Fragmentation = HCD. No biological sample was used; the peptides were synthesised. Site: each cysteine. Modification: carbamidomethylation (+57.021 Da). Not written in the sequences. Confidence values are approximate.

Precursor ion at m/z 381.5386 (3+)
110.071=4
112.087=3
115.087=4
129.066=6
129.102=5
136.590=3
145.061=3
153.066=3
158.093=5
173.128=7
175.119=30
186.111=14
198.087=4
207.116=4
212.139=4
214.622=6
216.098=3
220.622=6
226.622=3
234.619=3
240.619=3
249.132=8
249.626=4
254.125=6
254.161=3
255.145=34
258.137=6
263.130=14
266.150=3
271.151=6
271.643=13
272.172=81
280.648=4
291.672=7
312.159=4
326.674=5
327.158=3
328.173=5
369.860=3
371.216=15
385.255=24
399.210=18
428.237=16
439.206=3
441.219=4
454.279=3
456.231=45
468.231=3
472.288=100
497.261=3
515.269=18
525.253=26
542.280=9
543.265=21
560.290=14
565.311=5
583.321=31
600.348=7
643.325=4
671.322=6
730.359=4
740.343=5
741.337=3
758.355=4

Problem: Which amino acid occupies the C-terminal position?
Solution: Arginine (R).

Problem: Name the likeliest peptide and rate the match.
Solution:
1. GGRGAGSQSLPR (firm, 99%)

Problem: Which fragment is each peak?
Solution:
472.288  y4
272.172  y2
456.231  b6
255.145  y2-NH3
583.321  y5-NH3
175.119  y1
525.253  b7-H2O
385.255  y3
543.265  b7
399.210  b5
515.269  a7
428.237  a6
371.216  a5
263.130  b7-H2O++
600.348  y5
291.672  y5-H2O++
129.066  int GA
271.151  b3
254.125  b3-NH3
671.322  b8
740.343  b9-H2O
328.173  b4
158.093  y1-NH3
198.087  int SQ-H2O
730.359  a9
758.355  b9
643.325  a8
454.279  y4-H2O
145.061  int GS
254.161  y2-H2O
216.098  int SQ
136.590  y2++
112.087  Imm-R-NH3
439.206  b6-NH3
327.158  b8-H2O++

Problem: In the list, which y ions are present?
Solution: y1, y2, y3, y4 and y5.

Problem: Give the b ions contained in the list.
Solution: b3, b4, b5, b6, b7, b8 and b9.